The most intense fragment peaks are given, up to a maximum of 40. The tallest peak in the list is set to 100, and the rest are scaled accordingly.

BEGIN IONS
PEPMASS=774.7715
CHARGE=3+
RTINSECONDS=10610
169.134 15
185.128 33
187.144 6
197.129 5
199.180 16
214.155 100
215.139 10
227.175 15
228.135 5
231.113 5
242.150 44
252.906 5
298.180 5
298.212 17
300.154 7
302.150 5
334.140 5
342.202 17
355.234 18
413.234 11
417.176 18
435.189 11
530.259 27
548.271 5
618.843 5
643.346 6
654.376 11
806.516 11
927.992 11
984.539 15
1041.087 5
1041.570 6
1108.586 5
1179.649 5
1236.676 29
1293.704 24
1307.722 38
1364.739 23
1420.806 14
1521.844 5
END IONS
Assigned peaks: 1179.649 y10, 1236.676 y11 +G, 618.843 y11^2+, 1307.722 y12 +A, 1420.806 y13 +I, 1521.844 y14 +T, 927.992 y17^2+ +DAF, 984.539 y18^2+ +L, 1041.087 y19^2+ +L, 242.150 b2 +(+57.02)-AI, 355.234 b3 +L, 654.376 b6 +LDA, 214.155 a2, 185.128 IA internal, 187.144 TI-CO internal, 197.129 TI-H2O internal, 199.180 IL-CO internal, 215.139 TI internal, 227.175 IL internal, 300.154 LDA internal, 334.140 DAF internal, 342.202 LLD internal, 435.189 DAFT internal
Candidates, best first:
#1 (+57.02)-AILLDAFTIAGSDEVTFILKK (prob. 0.35)
Observed mass: 2321.293 Da

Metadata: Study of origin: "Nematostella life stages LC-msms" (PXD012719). The sample was taken from Nematostella vectensis. Proteins were digested with trypsin. Run on Q Exactive, fragmented with HCD.